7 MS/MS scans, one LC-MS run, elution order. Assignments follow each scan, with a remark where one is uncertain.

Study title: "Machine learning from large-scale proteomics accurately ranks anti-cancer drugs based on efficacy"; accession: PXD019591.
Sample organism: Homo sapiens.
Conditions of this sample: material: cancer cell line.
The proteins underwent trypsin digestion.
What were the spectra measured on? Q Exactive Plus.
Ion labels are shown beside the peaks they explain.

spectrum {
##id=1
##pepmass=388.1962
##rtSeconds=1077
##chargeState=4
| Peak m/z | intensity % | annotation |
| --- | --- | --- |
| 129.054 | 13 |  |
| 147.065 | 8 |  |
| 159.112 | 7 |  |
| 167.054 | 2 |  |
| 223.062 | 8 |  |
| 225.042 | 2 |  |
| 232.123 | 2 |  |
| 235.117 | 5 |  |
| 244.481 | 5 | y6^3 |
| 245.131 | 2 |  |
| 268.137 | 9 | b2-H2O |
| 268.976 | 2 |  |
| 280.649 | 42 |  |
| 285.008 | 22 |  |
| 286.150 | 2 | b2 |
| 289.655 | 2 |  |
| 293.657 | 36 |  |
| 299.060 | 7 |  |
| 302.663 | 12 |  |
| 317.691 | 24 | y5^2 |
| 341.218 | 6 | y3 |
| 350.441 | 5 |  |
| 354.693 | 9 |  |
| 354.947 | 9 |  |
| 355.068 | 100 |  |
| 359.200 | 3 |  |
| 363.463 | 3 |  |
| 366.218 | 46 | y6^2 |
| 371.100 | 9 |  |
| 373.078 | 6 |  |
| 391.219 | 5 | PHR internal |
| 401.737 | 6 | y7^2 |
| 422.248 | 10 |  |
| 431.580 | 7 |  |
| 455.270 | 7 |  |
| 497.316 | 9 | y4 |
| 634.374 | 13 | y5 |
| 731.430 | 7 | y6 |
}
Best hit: ERPTS[+79.9663]PAPHRPPK, probability 0.85; ERPT[+79.9663]SPAPHRPPK, probability 0.10
Share of listed intensity explained: 28%

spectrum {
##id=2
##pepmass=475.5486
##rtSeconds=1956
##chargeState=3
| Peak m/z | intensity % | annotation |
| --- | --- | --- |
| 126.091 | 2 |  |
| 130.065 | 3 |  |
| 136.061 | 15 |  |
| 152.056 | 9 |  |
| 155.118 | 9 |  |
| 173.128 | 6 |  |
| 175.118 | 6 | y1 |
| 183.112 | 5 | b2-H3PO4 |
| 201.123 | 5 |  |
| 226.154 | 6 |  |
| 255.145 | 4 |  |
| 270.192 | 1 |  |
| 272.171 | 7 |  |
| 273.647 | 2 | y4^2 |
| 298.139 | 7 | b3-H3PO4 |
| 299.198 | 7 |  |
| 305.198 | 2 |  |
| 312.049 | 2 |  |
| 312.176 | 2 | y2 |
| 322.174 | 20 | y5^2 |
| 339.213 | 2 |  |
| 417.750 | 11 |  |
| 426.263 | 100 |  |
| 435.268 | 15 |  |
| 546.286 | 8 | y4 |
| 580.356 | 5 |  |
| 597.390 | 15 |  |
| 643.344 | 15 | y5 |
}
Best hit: S[+79.9663]LDDLSAPPHHR, probability 0.80; SLDDLS[+79.9663]APPHHR, probability 0.20

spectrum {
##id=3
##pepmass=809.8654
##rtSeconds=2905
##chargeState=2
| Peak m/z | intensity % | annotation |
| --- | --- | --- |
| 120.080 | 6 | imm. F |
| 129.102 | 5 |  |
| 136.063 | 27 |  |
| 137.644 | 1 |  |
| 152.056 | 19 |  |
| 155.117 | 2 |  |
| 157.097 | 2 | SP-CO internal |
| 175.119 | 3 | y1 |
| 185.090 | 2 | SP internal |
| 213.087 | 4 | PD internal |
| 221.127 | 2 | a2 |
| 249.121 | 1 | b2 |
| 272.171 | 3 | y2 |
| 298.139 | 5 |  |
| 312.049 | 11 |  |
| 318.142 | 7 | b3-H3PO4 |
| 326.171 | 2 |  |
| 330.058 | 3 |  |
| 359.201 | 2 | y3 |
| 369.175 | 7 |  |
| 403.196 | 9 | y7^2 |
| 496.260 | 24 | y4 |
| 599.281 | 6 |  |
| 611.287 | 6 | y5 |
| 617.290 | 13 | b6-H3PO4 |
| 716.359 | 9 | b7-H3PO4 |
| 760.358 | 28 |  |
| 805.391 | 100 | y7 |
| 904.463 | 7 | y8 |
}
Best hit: TFS[+79.9663]LDAVPPDHSPR, probability 0.90; T[+79.9663]FSLDAVPPDHSPR, probability 0.05
Share of listed intensity explained: 63%

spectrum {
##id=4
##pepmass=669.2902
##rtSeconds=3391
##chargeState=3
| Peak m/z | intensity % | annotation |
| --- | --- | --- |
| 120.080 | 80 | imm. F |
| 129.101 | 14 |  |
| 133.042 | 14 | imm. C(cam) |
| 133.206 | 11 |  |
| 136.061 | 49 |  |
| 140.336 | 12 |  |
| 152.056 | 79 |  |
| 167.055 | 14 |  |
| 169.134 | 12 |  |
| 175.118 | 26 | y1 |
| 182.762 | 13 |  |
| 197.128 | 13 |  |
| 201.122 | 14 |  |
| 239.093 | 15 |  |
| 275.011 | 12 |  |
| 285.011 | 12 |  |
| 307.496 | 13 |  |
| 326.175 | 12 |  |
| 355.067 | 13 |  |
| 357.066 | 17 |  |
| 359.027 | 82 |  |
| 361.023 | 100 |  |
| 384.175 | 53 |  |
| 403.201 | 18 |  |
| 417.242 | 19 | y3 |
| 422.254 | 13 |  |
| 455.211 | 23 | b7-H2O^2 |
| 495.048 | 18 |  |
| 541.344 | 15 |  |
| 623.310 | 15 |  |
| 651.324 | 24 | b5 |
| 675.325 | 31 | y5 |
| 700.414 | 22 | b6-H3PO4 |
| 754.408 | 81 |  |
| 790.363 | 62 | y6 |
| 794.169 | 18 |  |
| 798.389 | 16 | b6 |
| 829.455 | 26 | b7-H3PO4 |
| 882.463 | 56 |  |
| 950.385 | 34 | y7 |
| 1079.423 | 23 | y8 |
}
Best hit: RLS[+79.9663]TIFEEC[+57.0215]DEELER, probability 0.70; RLST[+79.9663]IFEEC[+57.0215]DEELER, probability 0.30

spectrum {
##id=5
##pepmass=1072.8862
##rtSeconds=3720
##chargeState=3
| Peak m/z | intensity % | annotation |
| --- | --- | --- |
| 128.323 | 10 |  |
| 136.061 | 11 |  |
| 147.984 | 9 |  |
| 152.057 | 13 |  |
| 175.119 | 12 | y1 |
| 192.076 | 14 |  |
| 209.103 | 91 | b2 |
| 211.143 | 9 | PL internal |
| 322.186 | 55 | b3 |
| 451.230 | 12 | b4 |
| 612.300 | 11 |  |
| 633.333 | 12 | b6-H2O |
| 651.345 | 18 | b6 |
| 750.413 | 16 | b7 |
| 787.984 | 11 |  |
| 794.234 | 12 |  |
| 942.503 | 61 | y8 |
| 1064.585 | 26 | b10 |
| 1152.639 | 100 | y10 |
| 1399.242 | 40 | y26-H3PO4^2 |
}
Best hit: AHLESLVASRPS[+79.9663]PQPLAETPIPSLPEFPR, probability 0.55; AHLESLVASRPSPQPLAET[+79.9663]PIPSLPEFPR, probability 0.35

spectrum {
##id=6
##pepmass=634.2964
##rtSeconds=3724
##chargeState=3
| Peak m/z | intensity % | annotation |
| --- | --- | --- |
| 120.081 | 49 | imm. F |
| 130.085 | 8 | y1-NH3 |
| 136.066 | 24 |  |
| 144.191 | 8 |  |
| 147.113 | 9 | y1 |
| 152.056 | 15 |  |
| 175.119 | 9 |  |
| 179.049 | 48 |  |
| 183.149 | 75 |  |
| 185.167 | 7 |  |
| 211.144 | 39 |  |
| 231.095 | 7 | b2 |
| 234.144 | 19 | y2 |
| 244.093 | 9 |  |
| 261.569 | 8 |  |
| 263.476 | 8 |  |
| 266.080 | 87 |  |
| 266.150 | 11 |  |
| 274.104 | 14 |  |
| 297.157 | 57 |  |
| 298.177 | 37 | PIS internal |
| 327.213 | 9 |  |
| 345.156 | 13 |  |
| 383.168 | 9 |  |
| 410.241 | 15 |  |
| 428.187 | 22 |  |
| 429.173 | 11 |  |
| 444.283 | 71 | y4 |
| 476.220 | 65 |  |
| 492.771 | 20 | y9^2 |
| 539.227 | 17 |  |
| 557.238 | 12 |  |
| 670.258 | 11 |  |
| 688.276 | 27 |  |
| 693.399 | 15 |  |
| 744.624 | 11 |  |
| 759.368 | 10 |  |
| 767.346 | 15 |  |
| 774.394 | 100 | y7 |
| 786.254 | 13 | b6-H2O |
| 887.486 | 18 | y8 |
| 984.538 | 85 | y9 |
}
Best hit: ETS[+79.9663]FQMLPISNEPISK, probability 0.75; ET[+79.9663]SFQMLPISNEPISK, probability 0.15

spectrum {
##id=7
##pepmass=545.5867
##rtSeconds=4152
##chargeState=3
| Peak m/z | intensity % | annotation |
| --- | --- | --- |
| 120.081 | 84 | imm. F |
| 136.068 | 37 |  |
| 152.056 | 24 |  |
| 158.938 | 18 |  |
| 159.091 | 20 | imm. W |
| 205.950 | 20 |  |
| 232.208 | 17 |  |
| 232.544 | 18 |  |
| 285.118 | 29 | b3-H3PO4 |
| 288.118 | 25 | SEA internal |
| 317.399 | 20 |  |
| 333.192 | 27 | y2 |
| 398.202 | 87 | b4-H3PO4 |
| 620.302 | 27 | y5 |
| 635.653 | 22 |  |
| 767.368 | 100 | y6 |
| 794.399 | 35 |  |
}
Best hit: S[+79.9663]QSIVSSVFSEAWK, probability 0.60; SQS[+79.9663]IVSSVFSEAWK, probability 0.25